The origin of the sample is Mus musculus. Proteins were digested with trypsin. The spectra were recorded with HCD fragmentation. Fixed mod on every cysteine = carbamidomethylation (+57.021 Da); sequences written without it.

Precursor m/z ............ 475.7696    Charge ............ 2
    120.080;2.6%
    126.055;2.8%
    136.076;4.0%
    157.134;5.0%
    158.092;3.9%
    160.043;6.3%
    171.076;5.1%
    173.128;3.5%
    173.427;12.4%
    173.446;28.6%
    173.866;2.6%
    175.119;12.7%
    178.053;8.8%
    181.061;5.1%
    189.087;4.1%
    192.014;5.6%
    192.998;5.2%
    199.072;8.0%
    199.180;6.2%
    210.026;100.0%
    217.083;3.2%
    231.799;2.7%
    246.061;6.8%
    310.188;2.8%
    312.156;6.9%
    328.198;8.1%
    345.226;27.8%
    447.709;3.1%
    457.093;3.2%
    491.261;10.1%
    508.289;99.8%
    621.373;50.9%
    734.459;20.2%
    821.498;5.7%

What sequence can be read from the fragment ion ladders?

The precursor m/z of 475.7696 at charge 2+ translates to a neutral mass of 949.525 Da.

The y ions, taken from the C-terminus, build up from water plus a proton (19.018):
y1 175.119: +156.101 = R
y3 345.226: +170.107 = a gap (could be A + V, or G + L/I, in either order)
y4 508.289: +163.063 = Y
y5 621.373: +113.084 = L/I
y6 734.459: +113.086 = L/I
y7 821.498: +87.039 = S
Going from the last y ion to the whole peptide (MH+): 129.03 = E

So far the sequence reads ESLLY<170.107>R, with masses in place of the unread parts. Any L could be I.

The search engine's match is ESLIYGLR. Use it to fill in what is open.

Gap 170.107 -> GL (170.106)
The peptide's calculated mass is 949.523 Da.

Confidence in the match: confident, 99%
Fragment matches: 136.076: imm(Y); 158.092: y(1)-NH3; 175.119: y(1); 189.087: a(2); 199.072: b(2)-H2O; 217.083: b(2); 312.156: b(3)-H2O; 328.198: y(3)-NH3; 345.226: y(3); 491.261: y(4)-NH3; 508.289: y(4); 621.373: y(5); 734.459: y(6); 821.498: y(7)